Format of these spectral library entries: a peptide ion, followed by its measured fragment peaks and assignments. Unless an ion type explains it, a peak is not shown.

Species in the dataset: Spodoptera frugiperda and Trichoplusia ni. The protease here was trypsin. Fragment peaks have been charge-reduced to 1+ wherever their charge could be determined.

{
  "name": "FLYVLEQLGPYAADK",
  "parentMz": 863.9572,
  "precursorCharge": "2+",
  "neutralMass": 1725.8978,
  "m_z": [120.081,129.102,130.086,136.076,147.113,185.164,213.159,215.138,233.165,235.144,243.134,261.160,262.139,263.138,277.152,318.145,332.159,333.176,371.193,376.224,389.180,404.213,424.223,495.298,518.222,523.292,664.331,721.352,834.434,945.471,962.497,1073.524,1091.539,1204.627,1303.687],
  "relInt": [533,226,86,654,190,61,58,60,624,278,109,1000,87,217,145,200,59,199,108,146,88,264,505,66,58,76,351,688,342,118,75,89,225,324,117],
  "label": ["Imm-F","y1-H2O","y1-NH3","Imm-Y","y1","int(VL-CO)","int(VL)","int(LE-CO)","a2","int(YV-CO)","int(LE)","b2","y2","int(YV)","int(LY)","int(GPY)","int(PYA)","y3","int(LEQ)","int(LYV)","int(GPYA)","y4","b3","a4","int(PYAAD)","b4","y6","y7","y8","y9-NH3","y9","y10-H2O","y10","y11","y12"]
}
Confidence in the match: 99%

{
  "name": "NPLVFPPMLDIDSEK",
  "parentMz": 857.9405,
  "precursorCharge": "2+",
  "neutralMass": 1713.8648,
  "m_z": [120.081,129.102,130.086,147.113,183.150,184.108,185.165,195.076,201.124,211.144,212.103,213.160,217.134,229.119,245.129,297.192,307.176,308.162,310.213,325.187,326.154,363.187,396.264,407.229,424.260,439.238,457.214,478.216,554.262,571.325,591.300,667.348,706.325,819.411,1047.505,1126.542,1144.555,1291.624,1390.695],
  "relInt": [249,112,69,130,128,61,140,94,54,199,481,63,69,76,61,94,181,401,129,909,45,54,48,185,260,134,63,78,283,57,132,82,97,52,272,104,1000,281,49],
  "label": ["Imm-F","y1-H2O","y1-NH3","y1","int(PL-CO)","a2","int(LV-CO)","b2-NH3","int(LD-CO)","int(PL)","b2","int(LV)","int(FP-CO)","int(LD)","int(FP)","a3","b3-H2O","b3-NH3","int(PLV)","b3","int(PPM)","y3","a4","b4-NH3","b4","int(PPML)","int(PMLD)","y4","int(PPMLD)","b5","y5","int(PPMLDI)","y6","y7","y9","y10-H2O","y10","y11","y12"]
}
Confidence in the match: 99%

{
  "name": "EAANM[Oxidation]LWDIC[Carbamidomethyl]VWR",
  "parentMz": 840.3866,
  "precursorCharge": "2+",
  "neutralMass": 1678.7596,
  "m_z": [173.092,175.119,201.087,361.198,368.156,369.136,515.189,620.297,733.382,848.407,1034.486,1147.572,1230.613],
  "relInt": [113,578,152,248,120,125,377,418,701,471,1000,577,133],
  "label": ["a2","y1","b2","y2","b4-H2O","b4-NH3","b5-H2O","y4","y5","y6","y7","y8","y9-CH4SO"]
}
Confidence in the match: 99%

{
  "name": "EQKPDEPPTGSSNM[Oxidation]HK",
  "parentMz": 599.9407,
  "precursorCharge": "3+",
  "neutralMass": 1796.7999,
  "m_z": [110.072,129.103,130.086,147.113,185.092,195.112,213.087,227.102,240.099,241.081,258.109,266.161,284.173,316.646,324.121,342.130,403.689,425.206,439.182,452.217,465.248,470.226,580.275,632.282,709.319,712.337,727.322,776.338,806.364,813.388,877.384,910.434,974.436,1007.489,1053.481,1071.488],
  "relInt": [254,1000,56,58,39,43,258,103,220,43,57,102,54,32,35,359,31,36,51,46,99,98,47,100,387,173,50,183,48,200,108,152,291,161,275,643],
  "label": ["Imm-H","y1-H2O","y1-NH3","y1","b3-NH3(2+)","int(PP)","int(PD)","int(EP)","b2-H2O","b2-NH3","b2","y2-H2O","y2","y5(2+)","int(PDE-H2O)","int(PDE)","b7-H2O(2+)","int(EPPT)","int(PDEP)","b8-H2O(2+)","b4-H2O","int(KPDE)","b5-H2O","y5","b6-H2O","y7-CH4SO","b6","y7","b7-H2O","y8-CH4SO","y8","y9-CH4SO","y9","y10-CH4SO","y10-H2O","y10"]
}
Confidence in the match: 99%

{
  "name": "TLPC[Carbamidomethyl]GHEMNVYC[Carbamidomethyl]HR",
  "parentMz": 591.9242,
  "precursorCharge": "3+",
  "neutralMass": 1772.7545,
  "m_z": [110.072,136.076,175.119,187.144,215.139,355.118,452.169,472.208,581.211,635.270,734.341,848.383,979.424,1108.466,1245.523,1462.575,1559.624],
  "relInt": [421,211,531,1000,127,308,74,124,161,247,80,120,168,149,77,108,223],
  "label": ["Imm-H","Imm-Y","y1","a2","b2","int(C[Carbamidomethyl]GH)","int(PC[Carbamidomethyl]GH)","y3","int(PC[Carbamidomethyl]GHE)","y4","y5","y6","y7","y8","y9","b12","y12"]
}
Confidence in the match: 99%